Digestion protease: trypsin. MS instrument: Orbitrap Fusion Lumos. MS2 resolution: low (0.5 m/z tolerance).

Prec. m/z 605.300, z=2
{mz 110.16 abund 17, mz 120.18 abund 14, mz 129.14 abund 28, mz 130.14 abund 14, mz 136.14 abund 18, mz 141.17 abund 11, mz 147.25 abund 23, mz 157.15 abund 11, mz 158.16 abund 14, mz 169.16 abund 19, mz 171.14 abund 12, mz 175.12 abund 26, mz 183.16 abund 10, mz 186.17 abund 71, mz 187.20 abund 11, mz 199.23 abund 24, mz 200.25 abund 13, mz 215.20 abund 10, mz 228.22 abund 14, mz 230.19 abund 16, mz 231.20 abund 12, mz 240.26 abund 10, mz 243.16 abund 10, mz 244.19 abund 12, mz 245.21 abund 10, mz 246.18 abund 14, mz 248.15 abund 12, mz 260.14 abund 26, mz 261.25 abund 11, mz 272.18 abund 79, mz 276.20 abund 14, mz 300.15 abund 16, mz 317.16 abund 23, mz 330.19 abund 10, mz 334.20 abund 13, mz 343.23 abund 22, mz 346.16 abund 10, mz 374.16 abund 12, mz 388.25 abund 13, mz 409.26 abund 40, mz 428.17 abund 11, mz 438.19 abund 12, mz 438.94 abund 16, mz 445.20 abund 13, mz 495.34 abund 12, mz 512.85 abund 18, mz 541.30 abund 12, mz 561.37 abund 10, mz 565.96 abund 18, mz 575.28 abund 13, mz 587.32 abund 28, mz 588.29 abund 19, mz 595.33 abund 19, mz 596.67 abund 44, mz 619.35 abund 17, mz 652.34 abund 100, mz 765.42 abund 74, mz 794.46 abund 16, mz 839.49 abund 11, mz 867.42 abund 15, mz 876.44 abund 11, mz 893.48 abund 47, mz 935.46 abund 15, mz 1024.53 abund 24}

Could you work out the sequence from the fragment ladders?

Taking the precursor at m/z 605.300 with its charge of 2+, we get a neutral mass of 1208.585 Da.

y ions: C-terminus first, starting mass water plus a proton (19.018):
y1 175.12: +156.10 = R
y2 272.18: +97.06 = P
y3 409.26: +137.08 = H
y4 595.33: +186.07 = W
y5 652.34: +57.01 = G
y6 765.42: +113.08 = L/I
y7 893.48: +128.06 = K/Q
y8 1024.53: +131.05 = M
Subtract the last y ion from the whole peptide (MH+): 185.06 = a mass that would fit A + N, or G + K/Q

b series, N-terminal residue first, counted from a proton (1.007):
b2 186.17: +185.16 = a mass that would fit A + N, or G + K/Q
b3 317.16: +130.99 = M
b4 445.20: +128.04 = K/Q

Reading, N- to C-terminus: [185.16]M(K/Q)LGWHPR (unresolved stretches are given as masses). Read L as L or I.

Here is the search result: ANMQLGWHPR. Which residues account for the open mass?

The gap of 185.16 is AN, calculated 185.080.
The peptide's calculated mass is 1208.587 Da.

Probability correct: 99%
Identified fragments:
m/z 175.12: y1
m/z 272.18: y2
m/z 409.26: y3
m/z 595.33: y4
m/z 652.34: y5
m/z 765.42: y6
m/z 893.48: y7
m/z 1024.53: y8
m/z 512.85: y8^2+
m/z 186.17: b2
m/z 317.16: b3
m/z 445.20: b4
m/z 157.15: y1-H2O
m/z 876.44: y7-NH3
m/z 169.16: b2-NH3
m/z 300.15: b3-NH3
m/z 428.17: b4-NH3
m/z 541.30: b5-NH3
m/z 587.32: a6
m/z 158.16: a2 or y1-NH3
m/z 596.67: precursor-H2O^2+
m/z 110.16: H immonium